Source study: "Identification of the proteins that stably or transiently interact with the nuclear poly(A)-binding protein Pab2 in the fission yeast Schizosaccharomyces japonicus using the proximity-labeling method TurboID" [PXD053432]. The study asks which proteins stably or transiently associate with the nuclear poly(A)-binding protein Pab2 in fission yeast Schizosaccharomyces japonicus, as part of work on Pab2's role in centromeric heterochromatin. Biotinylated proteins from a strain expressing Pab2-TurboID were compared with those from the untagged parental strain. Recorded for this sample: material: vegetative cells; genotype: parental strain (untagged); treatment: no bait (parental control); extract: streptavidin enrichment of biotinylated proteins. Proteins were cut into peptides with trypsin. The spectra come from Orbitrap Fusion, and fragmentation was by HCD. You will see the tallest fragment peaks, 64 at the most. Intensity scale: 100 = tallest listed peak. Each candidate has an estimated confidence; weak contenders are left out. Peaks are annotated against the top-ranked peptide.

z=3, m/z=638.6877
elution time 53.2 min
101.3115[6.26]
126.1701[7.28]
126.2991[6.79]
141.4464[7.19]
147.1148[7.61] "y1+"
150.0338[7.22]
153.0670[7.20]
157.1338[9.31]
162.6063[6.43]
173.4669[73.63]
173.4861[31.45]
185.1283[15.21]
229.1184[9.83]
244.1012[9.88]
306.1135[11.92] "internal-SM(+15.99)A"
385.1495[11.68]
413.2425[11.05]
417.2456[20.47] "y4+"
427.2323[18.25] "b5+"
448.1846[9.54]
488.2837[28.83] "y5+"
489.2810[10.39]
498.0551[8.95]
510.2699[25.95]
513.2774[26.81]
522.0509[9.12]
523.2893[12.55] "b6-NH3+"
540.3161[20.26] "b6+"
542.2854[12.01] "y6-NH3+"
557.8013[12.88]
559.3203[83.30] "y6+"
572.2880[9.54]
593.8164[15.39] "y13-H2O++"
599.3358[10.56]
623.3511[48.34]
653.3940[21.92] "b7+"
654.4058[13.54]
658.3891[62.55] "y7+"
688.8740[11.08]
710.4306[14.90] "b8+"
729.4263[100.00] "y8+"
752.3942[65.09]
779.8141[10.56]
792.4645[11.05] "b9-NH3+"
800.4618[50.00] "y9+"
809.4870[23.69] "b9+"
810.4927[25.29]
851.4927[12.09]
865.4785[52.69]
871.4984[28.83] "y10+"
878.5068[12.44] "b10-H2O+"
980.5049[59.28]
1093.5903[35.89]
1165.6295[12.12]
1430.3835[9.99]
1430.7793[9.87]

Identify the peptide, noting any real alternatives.
1. LGANAILGVSM(+15.99)AAAVAAAAQK - confident, 98%
Another precursor seems to contribute: LALDLEIATYR (2+, m/z 639.36): b2+ (185.1283); b4+ (413.2425); y4+ (510.2699); y5+ (623.3511); y6+ (752.3942); y7+ (865.4785); y8+ (980.5049); y9+ (1093.5903)